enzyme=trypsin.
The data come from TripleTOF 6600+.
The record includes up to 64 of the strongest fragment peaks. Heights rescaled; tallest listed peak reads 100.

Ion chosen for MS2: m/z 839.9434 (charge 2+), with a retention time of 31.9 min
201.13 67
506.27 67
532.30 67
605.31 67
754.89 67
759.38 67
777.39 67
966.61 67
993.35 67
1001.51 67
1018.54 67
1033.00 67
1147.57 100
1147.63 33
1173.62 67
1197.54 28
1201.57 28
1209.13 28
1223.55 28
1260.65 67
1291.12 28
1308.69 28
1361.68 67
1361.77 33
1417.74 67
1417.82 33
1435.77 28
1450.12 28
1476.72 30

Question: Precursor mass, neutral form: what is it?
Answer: It is 1677.872 Da, since (m/z − 1.00728) × 2 gives that value.

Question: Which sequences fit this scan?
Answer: {"VAFTIEQIRDLMDK": "99%"}

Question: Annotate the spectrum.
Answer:
y9 1147.57
y4 506.27
y12++ 754.89
y6-H2O 759.38
y6 777.39
y8-NH3 1001.51
y8 1018.54
b10 1173.62
y10 1260.65
b12 1417.74

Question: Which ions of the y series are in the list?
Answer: y4, y6, y8, y9, y10 and y12.